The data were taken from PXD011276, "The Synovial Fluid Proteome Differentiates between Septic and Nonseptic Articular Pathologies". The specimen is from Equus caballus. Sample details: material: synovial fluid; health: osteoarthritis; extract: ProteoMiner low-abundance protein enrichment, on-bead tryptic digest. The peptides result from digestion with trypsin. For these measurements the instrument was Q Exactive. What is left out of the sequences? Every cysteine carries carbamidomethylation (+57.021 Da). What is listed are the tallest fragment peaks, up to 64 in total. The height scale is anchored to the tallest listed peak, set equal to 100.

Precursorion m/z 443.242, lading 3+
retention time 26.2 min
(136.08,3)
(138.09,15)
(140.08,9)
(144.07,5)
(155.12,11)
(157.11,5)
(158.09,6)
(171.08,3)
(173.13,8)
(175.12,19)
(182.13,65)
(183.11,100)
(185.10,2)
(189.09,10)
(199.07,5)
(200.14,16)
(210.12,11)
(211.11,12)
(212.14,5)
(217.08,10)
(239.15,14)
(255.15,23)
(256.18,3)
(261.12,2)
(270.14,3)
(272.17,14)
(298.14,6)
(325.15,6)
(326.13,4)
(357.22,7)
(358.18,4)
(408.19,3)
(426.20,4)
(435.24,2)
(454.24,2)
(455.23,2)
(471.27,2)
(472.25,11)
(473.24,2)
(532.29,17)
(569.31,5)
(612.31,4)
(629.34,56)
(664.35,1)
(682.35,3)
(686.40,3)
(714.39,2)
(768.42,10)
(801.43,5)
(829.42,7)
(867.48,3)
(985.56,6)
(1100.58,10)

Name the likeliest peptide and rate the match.
QVDTVRPPYPR [0.99]

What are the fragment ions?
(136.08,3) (imm(Y))
(138.09,15) (none)
(140.08,9) (none)
(144.07,5) (none)
(155.12,11) (none)
(157.11,5) (y1-H2O)
(158.09,6) (y1-NH3)
(171.08,3) (none)
(173.13,8) (none)
(175.12,19) (y1)
(182.13,65) (none)
(183.11,100) (none)
(185.10,2) (none)
(189.09,10) (internal DT-CO)
(199.07,5) (internal DT-H2O)
(200.14,16) (a2)
(210.12,11) (b2-H2O)
(211.11,12) (b2-NH3)
(212.14,5) (none)
(217.08,10) (internal DT)
(239.15,14) (none)
(255.15,23) (y2-NH3)
(256.18,3) (internal VR)
(261.12,2) (internal PY)
(270.14,3) (none)
(272.17,14) (y2)
(298.14,6) (none)
(325.15,6) (b3-H2O)
(326.13,4) (b3-NH3)
(357.22,7) (internal TVR)
(358.18,4) (internal PPY)
(408.19,3) (none)
(426.20,4) (b4-H2O)
(435.24,2) (y3)
(454.24,2) (none)
(455.23,2) (internal PPYP)
(471.27,2) (none)
(472.25,11) (internal DTVR)
(473.24,2) (none)
(532.29,17) (y4)
(569.31,5) (none)
(612.31,4) (y5-NH3)
(629.34,56) (y5)
(664.35,1) (none)
(682.35,3) (b6-NH3)
(686.40,3) (none)
(714.39,2) (none)
(768.42,10) (y6-NH3)
(801.43,5) (none)
(829.42,7) (none)
(867.48,3) (y7-NH3)
(985.56,6) (y8)
(1100.58,10) (y9)

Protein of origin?
Vitronectin (VTN, F6V881), residues 460 to 470.